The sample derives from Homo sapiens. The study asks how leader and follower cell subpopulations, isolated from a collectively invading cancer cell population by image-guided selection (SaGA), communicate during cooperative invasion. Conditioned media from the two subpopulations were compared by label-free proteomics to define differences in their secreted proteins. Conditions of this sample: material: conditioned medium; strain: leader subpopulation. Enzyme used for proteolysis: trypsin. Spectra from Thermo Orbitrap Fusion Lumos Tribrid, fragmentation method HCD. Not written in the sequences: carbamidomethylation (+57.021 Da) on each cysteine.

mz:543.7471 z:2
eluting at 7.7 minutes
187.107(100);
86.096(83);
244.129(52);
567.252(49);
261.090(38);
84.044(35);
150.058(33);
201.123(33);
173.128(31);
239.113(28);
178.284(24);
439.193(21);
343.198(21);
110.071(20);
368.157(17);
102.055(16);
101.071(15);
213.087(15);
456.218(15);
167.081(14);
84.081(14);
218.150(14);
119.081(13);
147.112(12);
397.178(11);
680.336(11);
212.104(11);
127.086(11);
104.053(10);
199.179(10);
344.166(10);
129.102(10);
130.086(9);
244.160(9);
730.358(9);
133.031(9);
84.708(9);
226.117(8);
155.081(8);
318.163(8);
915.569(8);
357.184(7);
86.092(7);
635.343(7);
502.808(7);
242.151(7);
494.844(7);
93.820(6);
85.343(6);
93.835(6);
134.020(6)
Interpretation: THEAQIQEM [0.99]
Modified residues: none; Formula: C44H71N13O17S; Theoretical neutral mass: 1085.4812 Da; Mass error: -1.4 ppm; Matched intensity: 40%; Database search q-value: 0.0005; Observed mass: 1085.480 Da; Peptide ends: one end was not made by the enzyme; Stretches of unproven order: T1-H2, Q7-E8
Peak assignments: 150.058 (y1), 239.113 (b2), 368.157 (b3), 439.193 (b4), 567.252 (b5), 680.336 (b6), 261.090 (y2-H2O), 84.044 (imm E-H2O), 86.096 (imm L/I), 101.071 (imm Q), 102.055 (imm E), 104.053 (imm M), 110.071 (imm H)